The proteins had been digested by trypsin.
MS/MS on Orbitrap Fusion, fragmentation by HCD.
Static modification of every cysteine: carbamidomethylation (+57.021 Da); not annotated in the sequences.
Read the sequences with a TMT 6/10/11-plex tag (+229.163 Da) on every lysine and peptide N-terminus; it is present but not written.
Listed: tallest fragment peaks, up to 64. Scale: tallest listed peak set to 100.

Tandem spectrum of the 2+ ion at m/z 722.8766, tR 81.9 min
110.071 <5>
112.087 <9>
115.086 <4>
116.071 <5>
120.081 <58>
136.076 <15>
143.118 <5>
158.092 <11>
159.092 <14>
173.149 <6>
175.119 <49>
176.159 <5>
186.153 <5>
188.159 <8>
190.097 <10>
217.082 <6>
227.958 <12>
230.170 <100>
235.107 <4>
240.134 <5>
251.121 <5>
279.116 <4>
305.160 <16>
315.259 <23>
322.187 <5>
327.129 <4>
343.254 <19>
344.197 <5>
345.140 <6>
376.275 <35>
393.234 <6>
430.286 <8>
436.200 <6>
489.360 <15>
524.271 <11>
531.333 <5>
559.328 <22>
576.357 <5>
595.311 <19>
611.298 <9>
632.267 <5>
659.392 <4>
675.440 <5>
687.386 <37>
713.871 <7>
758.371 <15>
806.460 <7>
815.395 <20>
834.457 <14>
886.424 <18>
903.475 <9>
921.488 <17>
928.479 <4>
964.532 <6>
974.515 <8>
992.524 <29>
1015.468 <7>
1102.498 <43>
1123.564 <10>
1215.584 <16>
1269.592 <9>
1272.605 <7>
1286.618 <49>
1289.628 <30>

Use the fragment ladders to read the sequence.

The precursor appears at m/z 722.8766 with charge 2+; its neutral mass is 1443.739 Da.

y series from the C-terminal end, starting value H2O + H+ (19.018):
y1 175.119: +156.101 = R
y2 322.187: +147.068 = F
y(n) 611.298: +289.111 = an open gap
y(n) 758.371: +147.073 = F
y(n) 886.424: +128.053 = Q
y(n) 1015.468: +129.044 = E
y(n) 1102.498: +87.030 = S
The whole peptide (MH+) lies 342.25 above the last y ion, matching L/I with the terminal +229.16

b series | from N-terminus | start H+ (1.007):
b1 343.254: +342.247 = L/I with the terminal +229.16
b2 430.286: +87.032 = S
b3 559.328: +129.042 = E
b4 687.386: +128.058 = Q
b5 834.457: +147.071 = F
b6 921.488: +87.031 = S
b7 992.524: +71.036 = A
b8 1123.564: +131.040 = M
The gap from the last b ion to the whole peptide (MH+, less water) is 303.17, which corresponds to a gap (could be F + R, in either order)

ISEQFSAMFR is the matched peptide, and its calculated mass is 1443.738 Da. These steps cannot tell L from I.

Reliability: 0.99
Peak labels:
| m/z | ion |
|---|---|
| 175.119 | y(1) |
| 322.187 | y(2) |
| 611.298 | y(5) |
| 758.371 | y(6) |
| 886.424 | y(7) |
| 1015.468 | y(8) |
| 1102.498 | y(9) |
| 343.254 | b(1) |
| 430.286 | b(2) |
| 559.328 | b(3) |
| 687.386 | b(4) |
| 834.457 | b(5) |
| 921.488 | b(6) |
| 992.524 | b(7) |
| 1123.564 | b(8) |
| 158.092 | y(1)-NH3 |
| 305.160 | y(2)-NH3 |
| 436.200 | y(3)-NH3 |
| 903.475 | b(6)-H2O |
| 974.515 | b(7)-H2O |
| 315.259 | a(1) |
| 531.333 | a(3) |
| 659.392 | a(4) |
| 806.460 | a(5) |
| 964.532 | a(7) |
| 713.871 | parent-H2O++ |
| 217.082 | internal SE |
| 235.107 | internal FS |
| 251.121 | internal MF-CO |
| 279.116 | internal MF |
| 327.129 | internal SEQ-H2O |
| 345.140 | internal SEQ |
| 112.087 | R-NH3 immonium |
| 120.081 | F immonium |
| 230.170 | intact tag |